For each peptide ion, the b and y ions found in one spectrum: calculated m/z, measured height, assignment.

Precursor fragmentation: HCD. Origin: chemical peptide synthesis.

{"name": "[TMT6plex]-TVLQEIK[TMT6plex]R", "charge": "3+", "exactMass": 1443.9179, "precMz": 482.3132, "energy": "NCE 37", "mz": [175.1190, 266.6920, 323.2341, 331.2179, 387.7554, 430.2863, 451.7847, 508.3267, 532.3768, 543.3704, 557.8609, 635.9104, 671.4290, 774.5035, 800.4716, 902.5621, 913.5556, 1015.6461], "y": [0.83, 0.06, 0.58, 0.33, 0.05, 1.00, 0.09, 0.22, 0.05, 0.82, 0.37, 0.70, 0.41, 0.07, 0.50, 0.08, 0.10, 0.08], "label": ["y1", "y2^2", "y3^2", "b1", "y4^2", "b2", "y5^2", "y6^2", "y2", "b3", "y7^2", "b7^2", "b4", "y4", "b5", "y5", "b6", "y6"]}

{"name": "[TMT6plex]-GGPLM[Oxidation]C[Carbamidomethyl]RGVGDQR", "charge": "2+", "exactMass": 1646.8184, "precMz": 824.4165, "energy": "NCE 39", "mz": [175.1190, 287.1917, 303.1775, 344.2131, 554.3500, 631.3158, 673.3314, 1345.6554], "y": [0.10, 0.03, 1.00, 0.04, 0.05, 0.06, 0.02, 0.03], "label": ["y1", "b1", "y2", "b2", "b4", "y6", "b11^2", "b11"]}

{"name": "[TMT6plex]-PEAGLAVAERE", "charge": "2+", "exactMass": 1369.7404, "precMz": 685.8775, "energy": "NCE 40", "mz": [148.0604, 304.1616, 327.2230, 433.2041, 456.2656, 504.2412, 527.3027, 584.3242, 603.3097, 612.3509, 674.3468, 697.4082, 768.4453, 787.4308, 844.4523, 867.5137, 915.4894, 938.5508, 1044.5320, 1067.5934], "y": [0.06, 0.53, 0.02, 0.08, 0.49, 0.10, 0.18, 0.50, 0.08, 0.14, 0.12, 0.69, 1.00, 0.07, 0.15, 0.34, 0.39, 0.15, 0.10, 0.11], "label": ["y1", "y2", "b1", "y3", "b2", "y4", "b3", "b4", "y5", "b10^2", "y6", "b5", "b6", "y7", "y8", "b7", "y9", "b8", "y10", "b9"]}

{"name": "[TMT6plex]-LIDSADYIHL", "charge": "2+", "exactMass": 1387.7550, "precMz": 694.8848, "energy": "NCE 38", "mz": [269.1608, 343.2543, 382.2449, 456.3383, 545.3082, 571.3653, 629.3375, 658.3973, 729.4344, 844.4614, 1007.5247, 1120.6088], "y": [0.89, 0.15, 0.05, 0.10, 0.02, 0.24, 0.02, 0.09, 0.09, 1.00, 0.53, 0.20], "label": ["y2", "b1", "y3", "b2", "y4", "b3", "b9^2", "b4", "b5", "b6", "b7", "b8"]}

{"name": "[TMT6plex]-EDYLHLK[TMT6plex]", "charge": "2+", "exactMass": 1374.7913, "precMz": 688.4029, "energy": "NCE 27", "mz": [359.2128, 376.2757, 444.2267, 474.2397, 489.3598, 509.3002, 626.4187, 637.3031, 739.5027, 750.3871, 887.4460, 902.5661, 1000.5301, 1017.5930], "y": [0.30, 0.77, 0.06, 1.00, 0.61, 0.06, 0.61, 0.31, 0.18, 0.54, 0.36, 0.45, 0.24, 0.12], "label": ["b1", "y1", "b5^2", "b2", "y2", "y6^2", "y3", "b3", "y4", "b4", "b5", "y5", "b6", "y6"]}

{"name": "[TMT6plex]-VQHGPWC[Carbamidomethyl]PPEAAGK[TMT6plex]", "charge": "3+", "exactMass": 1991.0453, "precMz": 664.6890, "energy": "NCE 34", "mz": [252.6708, 297.6817, 326.1924, 329.2386, 374.7188, 376.2757, 401.2370, 433.2972, 449.7634, 457.2972, 467.7585, 504.3343, 547.7738, 575.3714, 594.3561, 596.3002, 651.3776, 704.4140, 748.4304, 801.4668, 898.5195, 934.5096, 1058.5502, 1094.5403], "y": [0.02, 0.39, 0.85, 0.38, 0.27, 0.39, 0.29, 0.74, 0.69, 0.96, 0.17, 0.66, 0.20, 0.92, 0.69, 0.04, 0.89, 0.41, 0.05, 1.00, 0.77, 0.15, 0.05, 0.07], "label": ["y3^2", "b3^2", "b4^2", "b1", "b5^2", "y1", "y6^2", "y2", "y7^2", "b2", "b6^2", "y3", "b7^2", "y4", "b3", "b8^2", "b4", "y5", "b5", "y6", "y7", "b6", "y8", "b7"]}

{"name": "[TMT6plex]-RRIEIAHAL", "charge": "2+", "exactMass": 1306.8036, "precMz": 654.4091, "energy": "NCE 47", "mz": [132.1019, 203.1390, 340.1979, 386.2713, 392.7532, 411.2350, 449.2952, 484.8138, 524.3191, 542.3724, 553.3432, 588.8618, 655.4565, 784.4991, 897.5831, 968.6202], "y": [0.11, 0.07, 0.27, 0.22, 1.00, 0.05, 0.26, 0.24, 0.02, 0.07, 0.15, 0.04, 0.05, 0.12, 0.12, 0.13], "label": ["y1", "y2", "y3", "b1", "b4^2", "y4", "b5^2", "b6^2", "y5", "b2", "b7^2", "b8^2", "b3", "b4", "b5", "b6"]}

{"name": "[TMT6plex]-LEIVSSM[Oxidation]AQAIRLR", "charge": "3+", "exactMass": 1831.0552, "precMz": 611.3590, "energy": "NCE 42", "mz": [175.1190, 279.1977, 288.2030, 314.7163, 343.2543, 378.7456, 414.2641, 444.3041, 472.2969, 557.3882, 585.3809, 628.4253, 684.4493, 756.4839, 771.4814, 827.5210, 858.5134], "y": [0.73, 0.03, 0.14, 0.05, 0.27, 0.11, 0.14, 0.19, 0.88, 0.24, 1.00, 0.09, 0.46, 0.07, 0.20, 0.05, 0.11], "label": ["y1", "y4^2", "y2", "y5^2", "b1", "y6^2", "y7^2", "y3", "b2", "y4", "b3", "y5", "b4", "y6", "b5", "y7", "b6"]}

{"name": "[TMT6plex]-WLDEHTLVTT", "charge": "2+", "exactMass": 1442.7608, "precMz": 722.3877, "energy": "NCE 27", "mz": [221.1132, 320.1816, 455.7346, 506.2585, 534.3134, 562.8005, 612.3347, 644.3605, 662.8586, 671.3723, 773.4031, 800.4149, 910.4620, 1011.5097, 1124.5938, 1223.6622], "y": [0.04, 0.02, 0.21, 0.99, 0.01, 0.89, 1.00, 0.23, 0.29, 0.01, 0.12, 0.03, 0.11, 0.07, 0.04, 0.03], "label": ["y2", "y3", "b5^2", "b6^2", "y5", "b7^2", "b8^2", "b3", "b9^2", "y6", "b4", "y7", "b5", "b6", "b7", "b8"]}

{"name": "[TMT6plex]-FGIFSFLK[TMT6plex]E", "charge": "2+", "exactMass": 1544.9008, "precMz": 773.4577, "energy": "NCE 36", "mz": [377.2386, 434.2601, 505.3183, 547.3442, 618.4024, 694.4125, 699.9311, 765.4708, 781.4446, 852.5028, 928.5130, 999.5712, 1041.5970, 1112.6553, 1169.6768], "y": [0.66, 0.74, 0.65, 0.86, 0.48, 0.52, 0.81, 0.46, 0.48, 0.75, 0.49, 1.00, 0.44, 0.18, 0.80], "label": ["b1", "b2", "y2", "b3", "y3", "b4", "b8^2", "y4", "b5", "y5", "b6", "y6", "b7", "y7", "y8"]}

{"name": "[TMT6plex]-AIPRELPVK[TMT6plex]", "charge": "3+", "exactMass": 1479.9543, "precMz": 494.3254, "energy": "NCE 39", "mz": [286.7021, 301.2073, 334.2263, 343.2441, 376.2757, 398.7476, 414.2914, 455.2896, 475.3441, 503.8160, 534.3423, 553.3502, 572.3969, 590.8844, 685.4810, 814.5236, 909.5719], "y": [0.32, 0.22, 0.29, 0.03, 0.62, 0.30, 0.63, 0.10, 0.22, 0.08, 0.18, 0.04, 1.00, 0.12, 0.14, 0.07, 0.03], "label": ["y3^2", "b1", "b4^2", "y4^2", "y1", "b5^2", "b2", "b6^2", "y2", "b7^2", "y7^2", "b8^2", "y3", "y8^2", "y4", "y5", "b6"]}

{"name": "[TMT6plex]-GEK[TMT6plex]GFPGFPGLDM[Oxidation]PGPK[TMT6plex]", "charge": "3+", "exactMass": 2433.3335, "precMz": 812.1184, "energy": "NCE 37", "mz": [237.1679, 287.1917, 314.2050, 376.2757, 387.2497, 387.7227, 415.7604, 416.2343, 473.3285, 489.2946, 530.3500, 537.8210, 566.3318, 578.8153, 627.4027, 639.8660, 688.3923, 716.9031, 774.4381, 830.5136, 830.9586, 889.4651, 904.4763, 977.5820, 1059.5706, 1074.6348, 1131.6562, 1156.6234, 1278.7247, 1432.7990], "y": [0.06, 0.02, 0.15, 0.10, 0.04, 0.02, 0.07, 0.04, 0.43, 0.41, 0.29, 0.07, 0.54, 0.13, 1.00, 0.54, 0.03, 0.20, 0.08, 0.06, 0.26, 0.03, 0.02, 0.15, 0.01, 0.01, 0.07, 0.03, 0.10, 0.01], "label": ["y2^2", "b1", "y4^2", "y1", "b3^2", "y5^2", "b4^2", "b2", "y2", "b5^2", "y3", "b6^2", "b7^2", "y9^2", "y4", "b8^2", "b9^2", "b10^2", "y5", "b4", "b12^2", "y6", "b13^2", "b5", "y8", "b6", "b7", "y9", "b8", "b10"]}

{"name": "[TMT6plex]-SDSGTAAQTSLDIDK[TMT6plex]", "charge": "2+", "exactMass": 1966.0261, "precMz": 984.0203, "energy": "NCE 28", "mz": [317.2022, 376.2757, 432.2292, 491.3027, 519.2612, 576.2827, 604.3867, 677.3303, 719.4137, 748.3675, 819.4046, 832.4977, 919.5298, 947.4631, 1020.5775, 1048.5109, 1148.6360, 1219.6731, 1248.6270, 1290.7102, 1363.6538, 1391.7579, 1448.7794, 1476.7379, 1535.8114, 1591.7649, 1650.8384], "y": [0.08, 1.00, 0.42, 0.16, 0.09, 0.05, 0.51, 0.13, 0.13, 0.16, 0.18, 0.06, 0.13, 0.20, 0.17, 0.09, 0.09, 0.12, 0.07, 0.08, 0.30, 0.02, 0.05, 0.05, 0.12, 0.22, 0.02], "label": ["b1", "y1", "b2", "y2", "b3", "b4", "y3", "b5", "y4", "b6", "b7", "y5", "y6", "b8", "y7", "b9", "y8", "y9", "b11", "y10", "b12", "y11", "y12", "b13", "y13", "b14", "y14"]}

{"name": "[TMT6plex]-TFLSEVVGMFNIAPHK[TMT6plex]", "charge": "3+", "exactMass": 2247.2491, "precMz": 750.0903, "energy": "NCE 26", "mz": [305.6974, 341.2159, 376.2757, 513.3347, 528.3136, 610.3874, 681.4245, 794.5086, 906.5134, 908.5515, 1005.5818, 1062.6033, 1193.6438, 1638.8763], "y": [0.58, 0.17, 0.25, 0.08, 0.08, 1.00, 0.42, 0.08, 0.17, 0.08, 0.25, 0.25, 0.17, 0.08], "label": ["y3^2", "y4^2", "y1", "y2", "y7^2", "y3", "y4", "y5", "b6", "y6", "b7", "b8", "b9", "b13"]}